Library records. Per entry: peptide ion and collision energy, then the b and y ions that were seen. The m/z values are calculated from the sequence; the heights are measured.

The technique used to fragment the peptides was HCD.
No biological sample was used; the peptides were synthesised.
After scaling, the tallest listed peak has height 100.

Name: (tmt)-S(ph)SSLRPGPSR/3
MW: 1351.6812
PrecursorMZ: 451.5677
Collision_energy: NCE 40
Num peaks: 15
175.119 49 y1
180.106 1 y3++
257.143 17 y5++
262.151 2 y2
335.193 4 y6++
359.204 10 y3
391.735 6 y7++
397.169 3 b1
416.225 20 y4
420.713 4 b5++
435.251 7 y8++
478.767 7 y9++
497.750 7 b7++
513.278 100 y5
571.233 2 b3

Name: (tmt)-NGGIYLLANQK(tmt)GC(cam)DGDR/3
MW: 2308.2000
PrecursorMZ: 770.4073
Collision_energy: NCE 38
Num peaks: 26
175.119 78 y1
344.213 22 b1
347.167 100 y3
401.235 8 b2
458.256 22 b3
462.194 4 y4
571.340 49 b4
582.785 5 y8++
639.807 7 y9++
675.325 10 y10++
679.246 23 y6
731.867 5 y11++
734.403 61 b5
788.409 7 y12++
815.988 8 b11++
847.488 47 b6
869.941 10 y13++
924.514 4 b13++
954.994 4 y15++
960.572 17 b7
982.027 33 b14++
983.504 9 y16++
1031.609 8 b8
1036.504 4 y7
1068.051 29 b16++
1349.643 8 y10

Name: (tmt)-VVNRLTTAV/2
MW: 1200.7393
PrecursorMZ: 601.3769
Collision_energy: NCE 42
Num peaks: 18
118.086 19 y1
189.123 33 y2
290.171 6 y3
329.239 100 b1
349.729 60 b4++
391.219 2 y4
406.271 6 b5++
428.307 85 b2
456.795 14 b6++
504.303 2 y5
507.319 20 b7++
542.350 40 b3
542.837 20 b8++
660.404 7 y6
698.451 3 b4
774.447 21 y7
873.515 36 y8
1013.630 1 b7

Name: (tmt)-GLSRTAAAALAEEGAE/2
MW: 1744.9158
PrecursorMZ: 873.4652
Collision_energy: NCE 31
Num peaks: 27
148.060 13 y1
219.098 9 y2
276.119 4 y3
287.192 2 b1
400.276 8 b2
405.162 7 y4
479.288 5 b8++
514.806 16 b9++
534.204 3 y5
571.348 36 b10++
605.241 3 y6
606.867 40 b11++
643.409 3 b4
671.388 79 b12++
718.325 2 y7
735.909 100 b13++
764.420 97 b14++
789.362 1 y8
799.939 72 b15++
815.494 2 b6
886.531 5 b7
957.568 5 b8
1028.605 7 b9
1141.689 9 b10
1212.726 8 b11
1341.769 6 b12
1470.811 2 b13